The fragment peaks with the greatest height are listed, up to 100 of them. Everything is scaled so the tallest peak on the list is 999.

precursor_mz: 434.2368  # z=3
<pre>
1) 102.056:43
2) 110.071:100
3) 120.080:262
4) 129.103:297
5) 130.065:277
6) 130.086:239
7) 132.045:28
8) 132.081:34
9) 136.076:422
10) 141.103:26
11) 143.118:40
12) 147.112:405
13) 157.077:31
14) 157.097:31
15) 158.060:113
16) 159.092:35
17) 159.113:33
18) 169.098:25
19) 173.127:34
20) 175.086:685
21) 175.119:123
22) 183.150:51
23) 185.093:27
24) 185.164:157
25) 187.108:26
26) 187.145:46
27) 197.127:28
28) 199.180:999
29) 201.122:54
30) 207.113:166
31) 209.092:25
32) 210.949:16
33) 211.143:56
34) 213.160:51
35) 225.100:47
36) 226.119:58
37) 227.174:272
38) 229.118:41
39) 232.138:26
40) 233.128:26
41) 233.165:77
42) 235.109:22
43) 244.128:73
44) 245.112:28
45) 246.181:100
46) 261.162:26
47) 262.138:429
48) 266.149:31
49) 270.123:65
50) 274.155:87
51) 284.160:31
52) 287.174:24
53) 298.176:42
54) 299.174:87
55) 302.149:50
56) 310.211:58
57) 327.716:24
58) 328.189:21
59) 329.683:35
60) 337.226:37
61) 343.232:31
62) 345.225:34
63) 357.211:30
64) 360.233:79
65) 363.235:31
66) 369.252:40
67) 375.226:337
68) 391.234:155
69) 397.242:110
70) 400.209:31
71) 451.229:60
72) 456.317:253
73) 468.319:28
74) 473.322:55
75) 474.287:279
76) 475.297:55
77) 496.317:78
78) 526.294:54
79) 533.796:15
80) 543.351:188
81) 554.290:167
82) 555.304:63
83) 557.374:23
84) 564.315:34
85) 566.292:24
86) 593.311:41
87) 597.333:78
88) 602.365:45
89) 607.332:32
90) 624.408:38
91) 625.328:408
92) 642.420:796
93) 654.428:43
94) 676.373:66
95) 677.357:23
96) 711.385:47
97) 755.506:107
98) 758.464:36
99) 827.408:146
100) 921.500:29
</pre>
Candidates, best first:
#1 LLNANPNLEFR (confidence 40%)
#2 SLVDFHNLLDK (confidence 20%)
#3 none of these (confidence 40%)
More than one peptide fits the precursor and some of the fragments.
Observed mass: 1299.689 Da
Fragment ions for the first candidate:
| m/z | ion |
|---|---|
| 102.056 | Imm-E |
| 120.080 | Imm-F |
| 175.119 | y1 |
| 199.180 | a2 |
| 226.119 | y3 2+ |
| 227.174 | b2 |
| 451.229 | y3 |
| 526.294 | b5 |
| 564.315 | y4 |

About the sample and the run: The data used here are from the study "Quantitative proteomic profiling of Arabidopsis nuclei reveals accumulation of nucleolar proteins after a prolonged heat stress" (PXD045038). The sample material stems from Arabidopsis thaliana. Experimental condition: strain: Col-0; material: seedling nuclei; time: 15-day-old seedlings; medium: MS medium with 1% sucrose; extract: nuclear protein extract. Protease: trypsin. Mass spectrometer: Q Exactive Plus.